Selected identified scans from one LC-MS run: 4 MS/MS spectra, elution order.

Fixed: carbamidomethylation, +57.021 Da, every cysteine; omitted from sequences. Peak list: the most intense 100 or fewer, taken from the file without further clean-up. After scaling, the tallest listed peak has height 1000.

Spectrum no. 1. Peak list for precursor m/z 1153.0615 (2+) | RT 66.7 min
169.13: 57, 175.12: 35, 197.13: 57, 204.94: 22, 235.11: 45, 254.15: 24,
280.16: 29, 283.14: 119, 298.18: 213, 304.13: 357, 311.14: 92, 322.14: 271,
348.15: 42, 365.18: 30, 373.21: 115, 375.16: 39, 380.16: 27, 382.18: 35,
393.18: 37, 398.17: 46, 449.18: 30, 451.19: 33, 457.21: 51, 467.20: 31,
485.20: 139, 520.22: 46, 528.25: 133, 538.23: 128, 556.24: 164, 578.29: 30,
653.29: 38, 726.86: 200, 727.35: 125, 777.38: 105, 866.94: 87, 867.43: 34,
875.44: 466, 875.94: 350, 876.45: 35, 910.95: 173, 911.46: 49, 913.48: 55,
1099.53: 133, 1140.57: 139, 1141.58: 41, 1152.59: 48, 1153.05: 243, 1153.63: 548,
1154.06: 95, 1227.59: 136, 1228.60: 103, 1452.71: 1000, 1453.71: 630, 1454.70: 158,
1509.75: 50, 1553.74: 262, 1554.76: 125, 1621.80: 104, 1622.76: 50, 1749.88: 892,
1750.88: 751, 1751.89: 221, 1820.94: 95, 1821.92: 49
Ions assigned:
373.21	y3 +PEK
913.48	y8
1099.53	y10 +GE
1227.59	y12 +GA
1452.71	y14 +PQ
726.86	y14^2
1553.74	y15 +T
777.38	y15^2
1749.88	y17 +PV
875.44	y17^2
910.95	y18^2 +A
322.14	b3 +SSF
485.20	b4 +Y
556.24	b5 +A
653.29	b6 +P
866.94	y17-NH3^2
304.13	b3-H2O
467.20	b4-H2O
538.23	b5-H2O
457.21	a4
528.25	a5
1153.05	precursor^2
169.13	PV-CO internal
197.13	PV internal
235.11	SF internal
280.16	PVT-H2O internal
283.14	FY-CO internal
298.18	PVT internal
311.14	FY internal
380.16	SFY-H2O internal
382.18	FYA internal
398.17	SFY internal
727.35	y14^2 M+1
867.43	y17-NH3^2 M+1
875.94	y17^2 M+1
876.45	y17^2 M+2
911.46	y18^2 M+1
1228.60	y12 M+1
1453.71	y14 M+1
1454.70	y14 M+2
1750.88	y17 M+1
1751.89	y17 M+2
Peptide call: SSFYAPVTPQGAGESERPAPEK
Conf.: 90%
Mass error: +2.7 ppm
Intensity explained: 83%
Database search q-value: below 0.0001
Species: Ruegeria pomeroyi
Neutral mass: 2304.108 Da

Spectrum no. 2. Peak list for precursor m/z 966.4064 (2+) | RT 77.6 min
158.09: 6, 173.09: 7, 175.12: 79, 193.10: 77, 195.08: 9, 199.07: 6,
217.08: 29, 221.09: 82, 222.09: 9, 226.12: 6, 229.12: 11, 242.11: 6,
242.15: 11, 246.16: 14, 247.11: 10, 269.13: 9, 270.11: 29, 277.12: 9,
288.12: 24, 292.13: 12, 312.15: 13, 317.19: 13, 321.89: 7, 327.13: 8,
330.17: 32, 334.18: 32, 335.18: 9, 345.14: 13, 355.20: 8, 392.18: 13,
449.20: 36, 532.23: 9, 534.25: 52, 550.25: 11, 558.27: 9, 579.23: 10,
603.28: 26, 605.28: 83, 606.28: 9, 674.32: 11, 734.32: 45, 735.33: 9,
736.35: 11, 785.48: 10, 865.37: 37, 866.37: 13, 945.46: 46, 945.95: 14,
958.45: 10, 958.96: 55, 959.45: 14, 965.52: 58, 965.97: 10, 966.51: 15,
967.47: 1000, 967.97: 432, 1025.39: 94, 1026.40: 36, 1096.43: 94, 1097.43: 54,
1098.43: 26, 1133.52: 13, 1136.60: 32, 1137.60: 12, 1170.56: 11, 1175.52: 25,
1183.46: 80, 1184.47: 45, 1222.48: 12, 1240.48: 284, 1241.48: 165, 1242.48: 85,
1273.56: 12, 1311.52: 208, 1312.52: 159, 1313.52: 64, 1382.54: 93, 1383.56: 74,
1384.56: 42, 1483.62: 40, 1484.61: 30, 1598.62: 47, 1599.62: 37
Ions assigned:
175.12	y1 +R
246.16	y2 +A
317.19	y3 +A
534.25	y5 +GC
605.28	y6 +A
734.32	y7 +E
865.37	y8 +M
1025.39	y9 +C
1096.43	y10 +A
1183.46	y11 +S
1240.48	y12 +G
1311.52	y13 +A
1382.54	y14 +A
1483.62	y15 +T
1598.62	y16 +D
221.09	b2 +GY
334.18	b3 +L
449.20	b4 +D
550.25	b5 +T
158.09	y1-NH3
1222.48	y12-H2O
532.23	b5-H2O
603.28	b6-H2O
674.32	b7-H2O
193.10	a2
173.09	TA internal
199.07	DT-H2O internal
217.08	DT internal
229.12	LD internal
270.11	DTA-H2O internal
288.12	DTA internal
312.15	LDT-H2O internal
330.17	LDT internal
392.18	YLD internal
222.09	b2 M+1
335.18	b3 M+1
606.28	y6 M+1
866.37	y8 M+1
1026.40	y9 M+1
1097.43	y10 M+1
1098.43	y10 M+2
1184.47	y11 M+1
1241.48	y12 M+1
1242.48	y12 M+2
1312.52	y13 M+1
1313.52	y13 M+2
1484.61	y15 M+1
1599.62	y16 M+1
Peptide call: GYLDTAAGSACMEAGCAAR
Conf.: 99%
Mass error: +0.6 ppm
Intensity explained: 55%
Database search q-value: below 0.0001
Species: Ruegeria pomeroyi
Neutral mass: 1930.798 Da

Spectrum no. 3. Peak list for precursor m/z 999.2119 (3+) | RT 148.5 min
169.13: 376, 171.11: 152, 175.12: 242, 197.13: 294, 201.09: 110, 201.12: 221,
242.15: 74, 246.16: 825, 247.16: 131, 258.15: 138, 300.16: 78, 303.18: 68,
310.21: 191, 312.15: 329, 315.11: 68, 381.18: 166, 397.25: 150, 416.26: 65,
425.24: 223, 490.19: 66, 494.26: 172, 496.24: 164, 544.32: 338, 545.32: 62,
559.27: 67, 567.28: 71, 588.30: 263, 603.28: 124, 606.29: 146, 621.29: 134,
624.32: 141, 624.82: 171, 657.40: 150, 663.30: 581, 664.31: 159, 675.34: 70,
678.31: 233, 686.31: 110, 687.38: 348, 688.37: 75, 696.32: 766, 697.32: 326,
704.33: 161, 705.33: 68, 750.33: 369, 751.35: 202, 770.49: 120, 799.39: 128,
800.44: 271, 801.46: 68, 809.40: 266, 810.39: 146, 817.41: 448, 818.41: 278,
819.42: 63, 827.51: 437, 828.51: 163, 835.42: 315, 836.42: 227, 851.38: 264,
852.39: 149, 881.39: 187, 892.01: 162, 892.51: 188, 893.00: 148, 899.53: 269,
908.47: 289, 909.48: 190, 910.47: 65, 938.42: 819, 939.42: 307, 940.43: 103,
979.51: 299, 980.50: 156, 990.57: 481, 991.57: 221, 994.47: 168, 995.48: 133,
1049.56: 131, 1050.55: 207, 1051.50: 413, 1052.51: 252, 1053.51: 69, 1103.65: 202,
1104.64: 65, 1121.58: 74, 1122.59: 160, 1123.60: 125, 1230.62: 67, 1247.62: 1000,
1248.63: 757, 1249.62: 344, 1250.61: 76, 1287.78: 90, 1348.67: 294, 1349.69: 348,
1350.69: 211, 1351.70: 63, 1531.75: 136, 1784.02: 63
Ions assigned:
175.12	y1 +R
303.18	y2 +Q
416.26	y3 +L
544.32	y4 +Q
657.40	y5 +L
770.49	y6 +L
827.51	y7 +G
990.57	y8 +Y
1103.65	y9 +L
1287.78	y11 +AL
892.01	y16^2
310.21	b3 +IVP
800.44	b7
899.53	b8 +V
545.32	y4 M+1
828.51	y7 M+1
892.51	y16^2 M+1
893.00	y16^2 M+2
991.57	y8 M+1
1104.64	y9 M+1
Peptide call: IVPVDIYVPGCPPTAEALLYGLLQLQR
Conf.: 98%
Mass error: -3.8 ppm
Intensity explained: 18%
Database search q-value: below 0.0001
Species: Ruegeria pomeroyi
Neutral mass: 2994.614 Da

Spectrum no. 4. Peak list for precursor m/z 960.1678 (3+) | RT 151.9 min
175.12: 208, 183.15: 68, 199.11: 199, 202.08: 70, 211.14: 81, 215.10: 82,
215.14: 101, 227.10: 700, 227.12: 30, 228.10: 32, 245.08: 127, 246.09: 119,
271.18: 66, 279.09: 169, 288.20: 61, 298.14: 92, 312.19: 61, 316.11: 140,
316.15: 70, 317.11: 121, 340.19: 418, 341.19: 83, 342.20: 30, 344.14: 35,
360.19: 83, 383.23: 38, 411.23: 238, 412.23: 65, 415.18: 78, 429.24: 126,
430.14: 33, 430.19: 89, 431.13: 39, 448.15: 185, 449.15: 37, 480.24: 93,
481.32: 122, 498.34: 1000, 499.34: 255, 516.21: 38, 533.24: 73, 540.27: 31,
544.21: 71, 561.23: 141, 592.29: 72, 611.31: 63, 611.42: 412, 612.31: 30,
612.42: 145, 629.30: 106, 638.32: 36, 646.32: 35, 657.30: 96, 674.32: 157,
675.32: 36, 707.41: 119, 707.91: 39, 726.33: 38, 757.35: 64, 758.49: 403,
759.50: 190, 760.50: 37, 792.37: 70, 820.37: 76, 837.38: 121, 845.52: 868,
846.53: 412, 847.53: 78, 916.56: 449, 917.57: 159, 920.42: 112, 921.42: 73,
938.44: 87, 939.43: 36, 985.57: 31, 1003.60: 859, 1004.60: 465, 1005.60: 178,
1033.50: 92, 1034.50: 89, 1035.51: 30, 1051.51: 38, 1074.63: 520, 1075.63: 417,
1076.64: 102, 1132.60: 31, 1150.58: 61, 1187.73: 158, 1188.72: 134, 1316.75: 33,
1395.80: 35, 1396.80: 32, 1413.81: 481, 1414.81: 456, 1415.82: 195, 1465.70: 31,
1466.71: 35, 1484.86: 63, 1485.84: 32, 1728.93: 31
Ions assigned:
175.12	y1 +R
288.20	y2 +I
498.34	y4 +PI
611.42	y5 +L
758.49	y6 +F
845.52	y7 +S
916.56	y8 +A
1003.60	y9 +S
1074.63	y10 +A
1316.75	y12 +EL
1413.81	y13 +P
707.41	y13^2
1484.86	y14 +A
1728.93	y16 +DE
246.09	b2 +MN
448.15	b4 +SD
561.23	b5 +I
674.32	b6 +L
837.38	b7 +Y
938.44	b8 +T
1051.51	b9 +I
1150.58	b10 +V
1465.70	b13 +DEA
271.18	y2-NH3
481.32	y4-NH3
985.57	y9-H2O
1395.80	y13-H2O
430.14	b4-H2O
431.13	b4-NH3
544.21	b5-NH3
657.30	b6-NH3
920.42	b8-H2O
1033.50	b9-H2O
533.24	a5
646.32	a6
183.15	LP-CO internal
199.11	PE-CO internal
202.08	NS internal
211.14	LP internal
215.10	VD internal
215.14	TI internal
227.10	PE internal
245.08	DE internal
298.14	EAP internal
316.11	DEA internal
316.15	SDI internal
317.11	NSD internal
340.19	PEL internal
342.20	DIL internal
344.14	VDE internal
411.23	APEL internal
415.18	VDEA internal
429.24	SDIL internal
430.19	NSDI internal
341.19	PEL internal M+1
412.23	APEL internal M+1
449.15	b4 M+1
499.34	y4 M+1
612.42	y5 M+1
675.32	b6 M+1
707.91	y13^2 M+1
759.50	y6 M+1
760.50	y6 M+2
846.53	y7 M+1
917.57	y8 M+1
939.43	b8 M+1
1004.60	y9 M+1
1005.60	y9 M+2
1034.50	b9-H2O M+1
1035.51	b9-H2O M+2
1075.63	y10 M+1
1076.64	y10 M+2
1396.80	y13-H2O M+1
1414.81	y13 M+1
1415.82	y13 M+2
1466.71	b13 M+1
Peptide call: MNSDILYTIVDEAPELASASFLPIIR
Conf.: 99%
Mass error: -0.6 ppm
Intensity explained: 89%
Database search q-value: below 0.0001
Species: Ruegeria pomeroyi
Neutral mass: 2877.482 Da

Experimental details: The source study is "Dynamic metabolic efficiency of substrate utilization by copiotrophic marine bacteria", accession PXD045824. The study covers Alteromonas macleodii and Ruegeria pomeroyi DSS-3. Conditions of this sample: strain: DSS-3; material: cells; medium: acetate. Cleavage enzyme: trypsin. The peptides were measured on Orbitrap Fusion.